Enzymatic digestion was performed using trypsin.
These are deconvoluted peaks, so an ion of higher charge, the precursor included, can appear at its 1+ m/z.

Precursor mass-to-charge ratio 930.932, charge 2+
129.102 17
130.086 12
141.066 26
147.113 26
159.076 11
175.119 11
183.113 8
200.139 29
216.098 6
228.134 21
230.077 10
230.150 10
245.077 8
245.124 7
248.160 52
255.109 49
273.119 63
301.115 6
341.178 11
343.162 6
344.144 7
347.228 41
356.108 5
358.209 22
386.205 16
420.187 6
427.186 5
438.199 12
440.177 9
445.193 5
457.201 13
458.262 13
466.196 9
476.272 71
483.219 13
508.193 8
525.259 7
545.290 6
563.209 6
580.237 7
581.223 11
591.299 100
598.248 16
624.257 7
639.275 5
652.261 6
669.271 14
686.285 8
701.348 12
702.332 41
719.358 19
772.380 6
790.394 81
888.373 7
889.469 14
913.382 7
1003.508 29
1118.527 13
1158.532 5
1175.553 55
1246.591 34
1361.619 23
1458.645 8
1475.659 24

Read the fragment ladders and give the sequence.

Converting the precursor at m/z 930.932 (2+) to neutral mass gives 1859.849 Da.

y fragments, read from the C-terminus, starting with one water and one proton (19.018):
y1 147.113: +128.095 = K
y2 248.160: +101.047 = T
y3 347.228: +99.068 = V
y4 476.272: +129.044 = E
y5 591.299: +115.027 = a mass that would fit D
y6 719.358: +128.059 = Q
y7 790.394: +71.036 = A
y8 889.469: +99.075 = V
y9 1003.508: +114.039 = N
y10 1118.527: +115.019 = D
y11 1175.553: +57.026 = G
y12 1246.591: +71.038 = A
y13 1361.619: +115.028 = D
y14 1475.659: +114.040 = N
Last y ion to MH+: 385.20 = a stretch of undetermined residues

b ions read from the N-terminal end; the starting point is a proton (1.007):
b2 159.076: +158.069 = a gap that could be A + S, or G + T
b3 273.119: +114.043 = N
b4 386.205: +113.086 = L/I

Sequence with mass gaps: [158.069 Da]NLNDAGDNVAQ[115.027 Da]EVTK. L stands for leucine or isoleucine, which have the same mass.

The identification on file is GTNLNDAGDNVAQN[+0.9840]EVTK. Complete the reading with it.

158.069 = GT (calculated 158.069)
115.027 = N[+0.9840] (calculated 115.027)
Peptide mass: 1859.850 Da (calculated).

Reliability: very high
Peak annotations: {"y1-H2O": 129.102, "y1-NH3": 130.086, "b2-H2O": 141.066, "y1": 147.113, "b2": 159.076, "int. NL-CO": 200.139, "int. TN": 216.098, "int. NL": 228.134, "int. ND": 230.077, "y2-H2O": 230.150, "int. N[+0.9840]E": 245.077, "a3": 245.124, "y2": 248.160, "b3-H2O": 255.109, "b3": 273.119, "int. NDA": 301.115, "int. LND": 343.162, "int. N[+0.9840]EV": 344.144, "y3": 347.228, "a4": 358.209, "b4": 386.205, "int. N[+0.9840]EVT": 445.193, "int. NLND": 457.201, "y4-H2O": 458.262, "y4": 476.272, "b5-NH3": 483.219, "y5": 591.299, "b6-NH3": 598.248, "y6-H2O": 701.348, "y6-NH3": 702.332, "y6": 719.358, "y7-H2O": 772.380, "y7": 790.394, "y8": 889.469, "y9": 1003.508, "y10": 1118.527, "y11-NH3": 1158.532, "y11": 1175.553, "y12": 1246.591, "y13": 1361.619, "y14-NH3": 1458.645, "y14": 1475.659}